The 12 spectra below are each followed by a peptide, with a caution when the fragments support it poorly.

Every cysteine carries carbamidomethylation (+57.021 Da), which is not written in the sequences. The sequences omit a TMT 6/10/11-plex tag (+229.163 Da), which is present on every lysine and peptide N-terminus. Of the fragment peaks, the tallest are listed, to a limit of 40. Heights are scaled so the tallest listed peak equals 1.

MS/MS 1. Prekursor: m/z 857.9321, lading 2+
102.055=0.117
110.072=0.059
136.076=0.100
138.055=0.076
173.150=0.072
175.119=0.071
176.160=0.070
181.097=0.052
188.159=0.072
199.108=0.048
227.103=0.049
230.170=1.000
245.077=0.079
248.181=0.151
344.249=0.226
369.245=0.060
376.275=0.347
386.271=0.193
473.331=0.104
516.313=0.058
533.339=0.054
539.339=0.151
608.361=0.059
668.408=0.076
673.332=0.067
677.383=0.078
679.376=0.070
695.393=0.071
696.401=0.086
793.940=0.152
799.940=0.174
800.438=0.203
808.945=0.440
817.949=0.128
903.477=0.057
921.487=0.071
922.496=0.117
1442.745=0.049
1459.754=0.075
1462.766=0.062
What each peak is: 376.275: y1 +K; 539.339: y2 +Y; 386.271: b1 +R; 533.339: b2 +F; 696.401: b3 +Y; 922.496: b5 +PE; 608.361: y3-98; 695.393: y4-98; 921.487: y6-98; 516.313: b2-17; 679.376: b3-17; 668.408: a3; 808.945: p-98^2; 102.055: imm(E); 136.076: imm(Y); 230.170: intact tag
Best candidate: RFYPESS[Phospho]YK
How sure: 85%
Close rivals: RFYPES[Phospho]SYK (10%)
The site of the modification is ambiguous.
Theoretical neutral mass: 1713.8533 Da; Bonds covered: 6 of 8

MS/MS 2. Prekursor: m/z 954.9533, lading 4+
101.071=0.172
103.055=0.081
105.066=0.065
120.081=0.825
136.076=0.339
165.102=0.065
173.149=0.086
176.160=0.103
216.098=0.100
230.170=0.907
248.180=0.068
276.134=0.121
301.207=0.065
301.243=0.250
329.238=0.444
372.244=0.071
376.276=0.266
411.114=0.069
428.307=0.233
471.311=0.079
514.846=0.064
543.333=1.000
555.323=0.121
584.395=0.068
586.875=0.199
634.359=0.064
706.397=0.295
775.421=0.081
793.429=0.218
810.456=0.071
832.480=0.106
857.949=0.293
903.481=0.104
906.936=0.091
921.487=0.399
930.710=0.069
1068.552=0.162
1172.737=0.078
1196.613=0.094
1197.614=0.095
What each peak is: no ion series assigned
Best candidate: unknown

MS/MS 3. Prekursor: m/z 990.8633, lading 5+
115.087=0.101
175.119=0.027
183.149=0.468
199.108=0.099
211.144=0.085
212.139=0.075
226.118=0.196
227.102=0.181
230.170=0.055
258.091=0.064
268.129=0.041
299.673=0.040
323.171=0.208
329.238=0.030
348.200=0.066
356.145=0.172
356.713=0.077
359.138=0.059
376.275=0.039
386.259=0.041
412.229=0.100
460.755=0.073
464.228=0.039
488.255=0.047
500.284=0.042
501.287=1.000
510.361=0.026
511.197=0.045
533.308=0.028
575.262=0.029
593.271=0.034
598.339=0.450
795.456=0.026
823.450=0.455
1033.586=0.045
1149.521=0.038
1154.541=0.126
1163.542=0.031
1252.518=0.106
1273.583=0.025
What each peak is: no ion series assigned
Best candidate: no peptide assigned

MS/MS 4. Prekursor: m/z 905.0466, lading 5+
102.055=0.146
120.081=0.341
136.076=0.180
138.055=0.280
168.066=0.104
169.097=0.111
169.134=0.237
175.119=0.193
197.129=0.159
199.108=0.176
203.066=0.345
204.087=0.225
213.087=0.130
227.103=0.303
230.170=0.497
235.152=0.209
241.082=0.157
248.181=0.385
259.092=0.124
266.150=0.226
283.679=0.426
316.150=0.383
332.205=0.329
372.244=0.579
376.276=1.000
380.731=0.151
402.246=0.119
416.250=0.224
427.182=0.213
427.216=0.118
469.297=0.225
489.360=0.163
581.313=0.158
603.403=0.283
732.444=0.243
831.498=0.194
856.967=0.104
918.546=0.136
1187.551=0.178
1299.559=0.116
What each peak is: no ion series assigned
Best candidate: unknown

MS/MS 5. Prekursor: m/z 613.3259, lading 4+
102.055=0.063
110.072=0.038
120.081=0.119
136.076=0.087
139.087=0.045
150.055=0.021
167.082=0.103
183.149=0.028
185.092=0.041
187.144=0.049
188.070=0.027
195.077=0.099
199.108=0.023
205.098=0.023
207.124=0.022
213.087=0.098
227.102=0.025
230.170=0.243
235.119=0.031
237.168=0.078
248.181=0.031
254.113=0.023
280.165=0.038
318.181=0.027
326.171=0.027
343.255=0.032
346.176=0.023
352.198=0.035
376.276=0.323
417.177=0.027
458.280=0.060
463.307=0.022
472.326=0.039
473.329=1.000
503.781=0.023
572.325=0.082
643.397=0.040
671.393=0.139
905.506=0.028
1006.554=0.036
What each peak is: no ion series assigned
Best candidate: no confident match

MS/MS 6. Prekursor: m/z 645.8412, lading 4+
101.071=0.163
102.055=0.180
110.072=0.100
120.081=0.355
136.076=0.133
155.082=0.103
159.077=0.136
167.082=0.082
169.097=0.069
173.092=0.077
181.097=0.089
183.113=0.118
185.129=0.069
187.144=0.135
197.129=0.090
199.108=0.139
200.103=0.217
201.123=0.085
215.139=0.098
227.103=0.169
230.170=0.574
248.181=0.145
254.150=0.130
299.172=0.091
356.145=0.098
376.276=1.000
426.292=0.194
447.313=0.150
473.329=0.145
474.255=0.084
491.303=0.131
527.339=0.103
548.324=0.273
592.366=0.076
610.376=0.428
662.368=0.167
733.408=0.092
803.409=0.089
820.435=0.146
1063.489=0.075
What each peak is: no ion series assigned
Best candidate: unidentified

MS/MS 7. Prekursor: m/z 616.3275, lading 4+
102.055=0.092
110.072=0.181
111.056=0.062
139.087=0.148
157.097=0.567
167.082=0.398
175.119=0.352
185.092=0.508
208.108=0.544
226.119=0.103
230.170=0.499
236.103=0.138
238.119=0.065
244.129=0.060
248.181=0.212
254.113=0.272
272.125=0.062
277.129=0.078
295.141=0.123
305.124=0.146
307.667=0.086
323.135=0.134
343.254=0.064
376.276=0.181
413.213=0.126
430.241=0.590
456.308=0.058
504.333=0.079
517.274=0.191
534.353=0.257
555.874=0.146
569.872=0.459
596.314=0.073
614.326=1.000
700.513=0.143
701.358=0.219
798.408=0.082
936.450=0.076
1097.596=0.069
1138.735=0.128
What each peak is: no ion series assigned
Best candidate: not identified

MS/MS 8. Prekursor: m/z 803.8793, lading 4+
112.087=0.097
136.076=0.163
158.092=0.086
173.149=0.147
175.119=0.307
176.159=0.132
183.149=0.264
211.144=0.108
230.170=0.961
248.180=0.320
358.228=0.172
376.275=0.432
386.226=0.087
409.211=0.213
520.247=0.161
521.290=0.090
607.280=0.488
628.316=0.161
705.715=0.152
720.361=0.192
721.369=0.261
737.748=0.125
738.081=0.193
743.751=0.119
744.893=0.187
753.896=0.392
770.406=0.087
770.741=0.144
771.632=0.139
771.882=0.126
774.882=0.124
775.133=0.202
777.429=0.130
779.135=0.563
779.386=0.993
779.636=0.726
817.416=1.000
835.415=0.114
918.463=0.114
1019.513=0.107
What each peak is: no ion series assigned
Best candidate: none found

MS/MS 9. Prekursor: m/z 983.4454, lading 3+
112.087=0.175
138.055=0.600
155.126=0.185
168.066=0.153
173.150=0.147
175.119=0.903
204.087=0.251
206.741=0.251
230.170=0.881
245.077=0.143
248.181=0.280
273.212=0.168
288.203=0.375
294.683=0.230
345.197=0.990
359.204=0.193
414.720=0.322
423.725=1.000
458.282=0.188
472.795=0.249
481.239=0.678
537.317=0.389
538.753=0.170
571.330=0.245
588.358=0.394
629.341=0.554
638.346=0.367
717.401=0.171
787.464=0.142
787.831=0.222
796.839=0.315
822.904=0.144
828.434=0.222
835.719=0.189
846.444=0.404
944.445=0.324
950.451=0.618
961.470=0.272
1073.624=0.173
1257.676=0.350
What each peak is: 175.119: y1 +R; 288.203: y2 +L; 588.358: y5 +SGR; 294.683: y5^2; 717.401: y6 +E; 359.204: y6^2; 846.444: y7 +E; 423.725: y7^2; 961.470: y8 +D; 481.239: y8^2; 538.753: y9^2 +D; 796.839: y13^2; 345.197: b1 +D; 458.282: b2 +I; 472.795: b4^2 +KE; 1073.624: b5 +E; 537.317: b5^2; 571.330: y5-17; 828.434: y7-18; 414.720: y7-18^2; 944.445: y8-17; 787.831: y13-18^2; 1257.676: b7-98; 629.341: b7-98^2; 822.904: b10-98^2; 950.451: p-98^3; 245.077: internal DE; 112.087: imm(R-17); 230.170: intact tag
Best candidate: DIKEES[Phospho]DEEEEDDEESGRLR as its M+1 isotope
How sure: 99%
Close rivals: none
Theoretical neutral mass: 2946.3021 Da; Bonds covered: 12 of 19

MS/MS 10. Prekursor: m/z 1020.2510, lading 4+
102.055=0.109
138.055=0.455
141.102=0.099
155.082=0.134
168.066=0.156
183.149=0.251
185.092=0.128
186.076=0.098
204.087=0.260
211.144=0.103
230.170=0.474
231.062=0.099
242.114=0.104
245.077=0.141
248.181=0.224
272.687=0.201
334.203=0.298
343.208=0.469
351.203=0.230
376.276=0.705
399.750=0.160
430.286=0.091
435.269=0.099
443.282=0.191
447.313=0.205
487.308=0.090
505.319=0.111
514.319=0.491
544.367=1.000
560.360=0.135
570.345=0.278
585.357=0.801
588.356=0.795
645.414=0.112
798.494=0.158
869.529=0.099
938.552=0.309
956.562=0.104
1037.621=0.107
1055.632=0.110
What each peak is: no ion series assigned
Best candidate: none found

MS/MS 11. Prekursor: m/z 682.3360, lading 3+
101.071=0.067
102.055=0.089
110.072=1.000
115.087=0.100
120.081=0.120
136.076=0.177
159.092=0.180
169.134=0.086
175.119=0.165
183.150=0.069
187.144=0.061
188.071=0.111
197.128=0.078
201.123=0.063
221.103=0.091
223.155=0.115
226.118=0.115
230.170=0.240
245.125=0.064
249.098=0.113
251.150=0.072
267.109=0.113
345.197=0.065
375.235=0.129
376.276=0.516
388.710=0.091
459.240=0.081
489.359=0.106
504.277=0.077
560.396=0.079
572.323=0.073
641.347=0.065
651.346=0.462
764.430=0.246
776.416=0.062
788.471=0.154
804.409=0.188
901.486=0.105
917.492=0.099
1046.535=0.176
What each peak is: 175.119: y1 +R; 375.235: y3 +IS; 504.277: y4 +E; 651.346: y5 +F; 764.430: y6 +I; 901.486: y7 +H; 345.197: b1 +D; 459.240: b2 +N; 572.323: b3 +L; 245.125: y2-17; 641.347: b4-98; 804.409: b5-98; 917.492: b6-98; 1046.535: b7-98; 201.123: internal IS; 223.155: internal HI-28; 249.098: internal EH-18; 251.150: internal HI; 267.109: internal EH; 102.055: imm(E); 110.072: imm(H); 120.081: imm(F); 136.076: imm(Y); 230.170: intact tag
Best candidate: DNLS[Phospho]YIEHIFEISR
How sure: 99%
Close rivals: none
Theoretical neutral mass: 2043.9870 Da; Bonds covered: 9 of 13

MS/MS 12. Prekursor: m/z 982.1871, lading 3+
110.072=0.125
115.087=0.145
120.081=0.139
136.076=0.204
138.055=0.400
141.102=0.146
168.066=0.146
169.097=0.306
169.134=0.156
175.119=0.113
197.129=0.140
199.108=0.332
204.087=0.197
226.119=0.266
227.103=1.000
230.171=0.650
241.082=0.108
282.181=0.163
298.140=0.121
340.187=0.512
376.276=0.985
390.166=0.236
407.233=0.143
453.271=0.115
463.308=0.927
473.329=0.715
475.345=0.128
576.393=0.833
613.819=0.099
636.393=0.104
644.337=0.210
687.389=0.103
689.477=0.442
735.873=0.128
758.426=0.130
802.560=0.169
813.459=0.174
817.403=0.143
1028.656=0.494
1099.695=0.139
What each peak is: no ion series assigned
Best candidate: unassigned

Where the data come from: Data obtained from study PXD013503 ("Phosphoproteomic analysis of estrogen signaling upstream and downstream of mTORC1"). The sample derives from Homo sapiens. Spectra from Q Exactive.